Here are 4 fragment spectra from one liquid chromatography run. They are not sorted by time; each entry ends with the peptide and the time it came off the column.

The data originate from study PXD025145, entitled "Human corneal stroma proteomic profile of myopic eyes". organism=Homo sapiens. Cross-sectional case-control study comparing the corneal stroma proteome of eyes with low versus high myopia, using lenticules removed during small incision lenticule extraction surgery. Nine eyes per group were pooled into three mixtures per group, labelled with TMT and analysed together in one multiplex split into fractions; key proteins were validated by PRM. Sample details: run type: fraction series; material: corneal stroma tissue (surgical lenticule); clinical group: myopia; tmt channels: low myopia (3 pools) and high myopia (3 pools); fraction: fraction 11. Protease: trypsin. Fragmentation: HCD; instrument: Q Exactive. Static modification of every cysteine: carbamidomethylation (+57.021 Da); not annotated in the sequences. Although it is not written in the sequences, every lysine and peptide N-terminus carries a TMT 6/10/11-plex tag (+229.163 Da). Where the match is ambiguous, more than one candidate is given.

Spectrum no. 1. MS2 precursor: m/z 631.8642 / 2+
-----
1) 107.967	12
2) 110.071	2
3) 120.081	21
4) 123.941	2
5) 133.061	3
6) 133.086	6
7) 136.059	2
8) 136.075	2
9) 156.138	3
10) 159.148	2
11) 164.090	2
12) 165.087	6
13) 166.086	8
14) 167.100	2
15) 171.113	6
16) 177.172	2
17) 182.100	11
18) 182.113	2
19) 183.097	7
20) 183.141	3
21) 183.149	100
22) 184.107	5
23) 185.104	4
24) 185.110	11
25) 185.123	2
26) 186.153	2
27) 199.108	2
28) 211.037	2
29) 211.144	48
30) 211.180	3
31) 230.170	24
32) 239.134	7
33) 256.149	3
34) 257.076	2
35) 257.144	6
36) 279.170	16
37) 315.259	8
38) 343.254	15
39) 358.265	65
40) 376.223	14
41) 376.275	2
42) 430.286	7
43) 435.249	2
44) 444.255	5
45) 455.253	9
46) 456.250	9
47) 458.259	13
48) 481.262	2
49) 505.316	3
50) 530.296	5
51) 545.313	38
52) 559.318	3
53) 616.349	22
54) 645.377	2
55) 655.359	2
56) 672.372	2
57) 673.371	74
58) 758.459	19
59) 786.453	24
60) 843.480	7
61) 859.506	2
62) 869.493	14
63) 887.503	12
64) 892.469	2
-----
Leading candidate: LSDAGITPLF
Match probability: 99%
Next best: none found
Annotated peaks: Imm-F at 120.081, y1 at 166.086, cleaved tag at 230.170, y2 at 279.170, a1 at 315.259, b1 at 343.254, y3 at 376.223, b2 at 430.286, b3 at 545.313, b4 at 616.349, a5 at 645.377, b5-H2O at 655.359, b5 at 673.371, a6 at 758.459, b6 at 786.453, a7 at 859.506, b7-H2O at 869.493, b7 at 887.503
Eluted at 83.4 min

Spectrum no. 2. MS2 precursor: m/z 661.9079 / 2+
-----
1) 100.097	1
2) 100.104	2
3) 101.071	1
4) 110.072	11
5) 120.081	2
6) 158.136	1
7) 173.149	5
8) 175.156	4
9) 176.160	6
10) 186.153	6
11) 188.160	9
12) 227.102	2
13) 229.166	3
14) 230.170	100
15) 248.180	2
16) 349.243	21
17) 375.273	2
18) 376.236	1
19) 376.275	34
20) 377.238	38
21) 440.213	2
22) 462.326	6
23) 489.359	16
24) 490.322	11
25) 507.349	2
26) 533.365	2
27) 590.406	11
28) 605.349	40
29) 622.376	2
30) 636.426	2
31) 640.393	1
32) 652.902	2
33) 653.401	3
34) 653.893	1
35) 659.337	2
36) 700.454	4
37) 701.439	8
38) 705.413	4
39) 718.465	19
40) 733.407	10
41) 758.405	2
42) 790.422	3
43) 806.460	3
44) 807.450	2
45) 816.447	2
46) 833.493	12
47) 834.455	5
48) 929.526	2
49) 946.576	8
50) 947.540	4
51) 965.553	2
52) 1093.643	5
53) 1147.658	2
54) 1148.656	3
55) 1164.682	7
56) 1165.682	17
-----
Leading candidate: FIDQTLK
Match probability: 99%
Next best: none found
Annotated peaks: Imm-Q at 101.071, Imm-F at 120.081, cleaved tag at 230.170, a1 at 349.243, y1 at 376.275, b1 at 377.238, a2 at 462.326, y2 at 489.359, b2 at 490.322, y3 at 590.406, b3 at 605.349, precursor-H2O^2 at 652.902, precursor-H2O^2 13C at 653.401, y4-H2O at 700.454, y4-NH3 at 701.439, a4 at 705.413, y4 at 718.465, b4 at 733.407, a5 at 806.460, b5-H2O at 816.447, y5 at 833.493, b5 at 834.455, b6-H2O at 929.526, y6 at 946.576, b6 at 947.540
Eluted at 55.1 min

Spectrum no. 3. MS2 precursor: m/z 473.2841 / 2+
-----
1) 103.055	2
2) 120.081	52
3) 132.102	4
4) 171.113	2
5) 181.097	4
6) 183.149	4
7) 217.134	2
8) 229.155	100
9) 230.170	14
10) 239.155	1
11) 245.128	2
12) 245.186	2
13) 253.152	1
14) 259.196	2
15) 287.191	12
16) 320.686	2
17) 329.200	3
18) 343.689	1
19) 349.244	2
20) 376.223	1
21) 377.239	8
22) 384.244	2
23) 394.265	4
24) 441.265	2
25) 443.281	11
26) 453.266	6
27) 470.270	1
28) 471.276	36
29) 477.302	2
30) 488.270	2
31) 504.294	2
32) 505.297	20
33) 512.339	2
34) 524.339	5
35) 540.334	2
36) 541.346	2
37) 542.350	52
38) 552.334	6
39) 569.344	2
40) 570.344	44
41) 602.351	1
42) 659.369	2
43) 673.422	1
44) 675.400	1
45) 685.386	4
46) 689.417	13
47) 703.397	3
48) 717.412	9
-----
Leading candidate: GPSVFPL
Match probability: 98%
Next best: none found
Annotated peaks: Imm-F at 120.081, y1 at 132.102, int FP-CO at 217.134, y2 at 229.155, cleaved tag at 230.170, int FP at 245.128, a1 at 259.196, b1 at 287.191, y3 at 376.223, b2 at 384.244, a3 at 443.281, b3-H2O at 453.266, b3 at 471.276, a4 at 542.350, b4-H2O at 552.334, b4 at 570.344, y6 at 659.369, a5 at 689.417, b5 at 717.412
Eluted at 77.7 min

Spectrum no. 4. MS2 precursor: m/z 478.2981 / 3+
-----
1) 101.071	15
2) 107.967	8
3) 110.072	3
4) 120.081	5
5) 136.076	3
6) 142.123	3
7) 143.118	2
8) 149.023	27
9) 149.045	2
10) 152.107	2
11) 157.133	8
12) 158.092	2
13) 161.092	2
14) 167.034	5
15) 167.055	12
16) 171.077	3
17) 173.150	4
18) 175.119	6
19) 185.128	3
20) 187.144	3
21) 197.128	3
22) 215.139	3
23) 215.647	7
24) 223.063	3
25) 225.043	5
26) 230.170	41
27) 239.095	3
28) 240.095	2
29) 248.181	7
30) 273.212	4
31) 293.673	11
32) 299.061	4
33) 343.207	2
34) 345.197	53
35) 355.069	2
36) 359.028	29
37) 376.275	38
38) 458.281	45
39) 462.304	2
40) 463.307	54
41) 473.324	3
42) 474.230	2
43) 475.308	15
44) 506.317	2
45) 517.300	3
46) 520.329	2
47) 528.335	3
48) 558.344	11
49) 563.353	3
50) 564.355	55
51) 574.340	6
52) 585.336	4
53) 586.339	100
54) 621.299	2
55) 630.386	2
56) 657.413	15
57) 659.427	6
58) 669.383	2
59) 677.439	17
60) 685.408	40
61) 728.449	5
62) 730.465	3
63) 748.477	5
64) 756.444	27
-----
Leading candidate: N[Deamidated]LQVALTSK
Match probability: 99%
Next best: none found
Annotated peaks: Imm-Q at 101.071, int AL-CO at 157.133, int AL at 185.128, int LT-CO at 187.144, int LT-H2O at 197.128, int LT at 215.139, cleaved tag at 230.170, b1 at 345.197, y1 at 376.275, b2 at 458.281, y2 at 463.307, a3 at 558.344, y3 at 564.355, b3 at 586.339, a4 at 657.413, y4-H2O at 659.427, y4 at 677.439, b4 at 685.408, a5 at 728.449, y5-H2O at 730.465, y5 at 748.477, b5 at 756.444
Eluted at 61.4 min